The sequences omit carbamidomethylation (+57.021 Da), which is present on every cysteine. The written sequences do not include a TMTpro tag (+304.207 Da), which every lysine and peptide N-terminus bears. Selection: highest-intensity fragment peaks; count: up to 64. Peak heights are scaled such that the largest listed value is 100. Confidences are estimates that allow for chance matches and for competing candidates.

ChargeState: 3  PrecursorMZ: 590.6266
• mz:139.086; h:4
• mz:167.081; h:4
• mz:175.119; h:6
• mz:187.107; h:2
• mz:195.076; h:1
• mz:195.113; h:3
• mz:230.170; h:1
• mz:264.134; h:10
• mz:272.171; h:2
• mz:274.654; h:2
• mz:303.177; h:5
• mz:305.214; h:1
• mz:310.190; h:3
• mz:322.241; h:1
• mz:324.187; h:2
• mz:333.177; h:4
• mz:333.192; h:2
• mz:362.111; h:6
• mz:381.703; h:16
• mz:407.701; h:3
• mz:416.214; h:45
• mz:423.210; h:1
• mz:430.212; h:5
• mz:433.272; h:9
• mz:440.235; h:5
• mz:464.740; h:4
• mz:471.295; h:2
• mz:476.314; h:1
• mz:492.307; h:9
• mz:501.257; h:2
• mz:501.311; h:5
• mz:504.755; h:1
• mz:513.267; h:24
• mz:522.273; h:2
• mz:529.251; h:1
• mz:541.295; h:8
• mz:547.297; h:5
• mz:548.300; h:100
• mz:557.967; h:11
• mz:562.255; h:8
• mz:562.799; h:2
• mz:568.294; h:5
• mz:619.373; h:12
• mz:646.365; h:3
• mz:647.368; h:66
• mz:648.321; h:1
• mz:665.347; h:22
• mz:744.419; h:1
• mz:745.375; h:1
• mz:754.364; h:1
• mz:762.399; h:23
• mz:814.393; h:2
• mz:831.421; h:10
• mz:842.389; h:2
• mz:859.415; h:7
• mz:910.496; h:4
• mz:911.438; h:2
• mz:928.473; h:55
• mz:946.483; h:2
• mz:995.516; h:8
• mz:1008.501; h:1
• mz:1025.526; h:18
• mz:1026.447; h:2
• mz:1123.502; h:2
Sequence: QDVPPS(+79.97)PPQHQR, very strong, 99%
Chemical formula: C67[13C]7H118N21[15N]2O25P | Calculated mass: 1768.8582 Da | Precursor error: -0.2 ppm | Protein match: Partitioning defective 3 homolog B (PARD3B, Q8TEW8) | Residues: 1157-1168 | Observed mass: 1768.858 Da
Marked peaks: 175.119: y1, 303.177: y2, 440.235: y3, 568.294: y4, 665.347: y5, 333.177: y5^2, 762.399: y6, 381.703: y6^2, 1026.447: y8, 1123.502: y9, 562.255: y9^2, 433.272: b1, 548.300: b2, 647.368: b3, 744.419: b4, 423.210: y3-17, 648.321: y5-17, 745.375: y6-17, 831.421: y7-98, 416.214: y7-98^2, 928.473: y8-98, 464.740: y8-98^2, 1025.526: y9-98, 513.267: y9-98^2, 562.799: y10-98^2, 910.496: b6-98, 619.373: a3, 557.967: p-98^3, 195.113: internal PP, 362.111: internal PPS(+79.97), 305.214: tag ion

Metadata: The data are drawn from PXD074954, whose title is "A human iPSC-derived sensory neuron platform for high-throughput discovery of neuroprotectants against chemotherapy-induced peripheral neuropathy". Sampled organism(s): Homo sapiens. The sample: run type: fraction series; extract: Fe-NTA phosphopeptide enrichment; fraction: 7. The enzyme used for digestion was trypsin. Instrument: Orbitrap Ascend; fragmentation: HCD.